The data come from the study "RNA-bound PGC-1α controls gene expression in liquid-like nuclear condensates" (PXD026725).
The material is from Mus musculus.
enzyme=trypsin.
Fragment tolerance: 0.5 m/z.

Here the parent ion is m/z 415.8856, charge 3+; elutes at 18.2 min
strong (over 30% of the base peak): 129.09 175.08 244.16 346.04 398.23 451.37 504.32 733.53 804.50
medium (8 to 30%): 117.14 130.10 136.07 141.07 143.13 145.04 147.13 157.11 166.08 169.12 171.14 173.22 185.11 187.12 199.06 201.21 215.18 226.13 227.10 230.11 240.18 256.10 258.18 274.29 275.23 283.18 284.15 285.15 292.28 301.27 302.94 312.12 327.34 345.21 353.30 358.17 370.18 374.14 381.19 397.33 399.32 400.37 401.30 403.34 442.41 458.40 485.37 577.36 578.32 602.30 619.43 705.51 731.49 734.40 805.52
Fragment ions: 147.13 y1, 275.23 y2, 403.34 y4, 504.32 y5, 619.43 y6, 733.53 y7, 804.50 y8, 451.37 y9 2+, 145.04 b2, 258.18 b3, 345.21 b4, 129.09 y1-H2O, 240.18 b3-H2O, 117.14 a2, 734.40 y7 isotope, 805.52 y8 isotope
Putative IDs:
- SGLSPANDTGAKK (99%)
PTMs: none
Elemental formula: C51H88N16O20
Error: -0.9 ppm
Cleavages seen: 10 of 12
Organism: Mus musculus
Observed mass: 1244.635 Da
Order not shown by the fragments: S1-G2, G10-A11